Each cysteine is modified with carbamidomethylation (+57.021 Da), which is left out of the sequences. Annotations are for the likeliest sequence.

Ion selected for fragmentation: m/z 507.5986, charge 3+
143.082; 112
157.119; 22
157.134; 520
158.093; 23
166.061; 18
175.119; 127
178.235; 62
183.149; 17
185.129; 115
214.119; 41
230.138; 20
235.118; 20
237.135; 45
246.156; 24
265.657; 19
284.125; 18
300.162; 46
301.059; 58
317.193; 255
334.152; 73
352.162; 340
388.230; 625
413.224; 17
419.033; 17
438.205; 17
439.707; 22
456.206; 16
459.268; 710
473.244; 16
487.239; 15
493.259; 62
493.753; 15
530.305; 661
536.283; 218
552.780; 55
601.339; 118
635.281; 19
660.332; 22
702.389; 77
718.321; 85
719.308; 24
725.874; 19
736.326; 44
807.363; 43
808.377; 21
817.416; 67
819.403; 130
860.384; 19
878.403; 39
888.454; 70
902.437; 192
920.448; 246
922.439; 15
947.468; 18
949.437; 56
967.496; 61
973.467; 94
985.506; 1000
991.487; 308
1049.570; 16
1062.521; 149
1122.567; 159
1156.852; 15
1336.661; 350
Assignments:
| m/z | ion |
|---|---|
| 175.119 | y1 |
| 246.156 | y2 |
| 317.193 | y3 |
| 388.230 | y4 |
| 459.268 | y5 |
| 230.138 | y5²⁺ |
| 530.305 | y6 |
| 265.657 | y6²⁺ |
| 601.339 | y7 |
| 702.389 | y8 |
| 817.416 | y9 |
| 888.454 | y10 |
| 985.506 | y11 |
| 493.259 | y11²⁺ |
| 1122.567 | y12 |
| 1336.661 | y14 |
| 185.129 | b2 |
| 536.283 | b5 |
| 819.403 | b8 |
| 920.448 | b9 |
| 991.487 | b10 |
| 1062.521 | b11 |
| 158.093 | y1-NH3 |
| 967.496 | y11-H2O |
| 552.780 | y12-H2O²⁺ |
| 902.437 | b9-H2O |
| 973.467 | b10-H2O |
| 487.239 | b10-H2O²⁺ |
| 157.134 | a2 |
| 143.082 | internal-AA |
| 214.119 | internal-AAA |
| 235.118 | internal-HP |
| 237.135 | internal-VH |
| 284.125 | internal-PAD |
| 352.162 | internal-DVH |
| 456.206 | internal-PADTA |
Best match: AIDVHPADTAAAAAAR, probability 0.99
Modifications: none; Chemical formula: C64H105N21O22; Precursor mass error: -0.2 ppm; Intensity explained: 89%; Measured neutral mass: 1519.774 Da; Order taken from the database: A1-I2, D3-V4

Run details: Species in the dataset: Spodoptera frugiperda and Trichoplusia ni. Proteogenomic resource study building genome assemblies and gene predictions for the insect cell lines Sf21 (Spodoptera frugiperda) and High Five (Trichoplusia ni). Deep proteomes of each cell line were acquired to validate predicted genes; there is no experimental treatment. Recorded for this sample: strain: High Five; material: cells; extract: tryptic peptides, high pH reversed-phase prefractionated; method: MaxQuant Andromeda peak list, HCD FTMS. Protease for the digest: trypsin. Peaks come from MaxQuant's processed lists, in which most multiply charged fragments are given as 1+.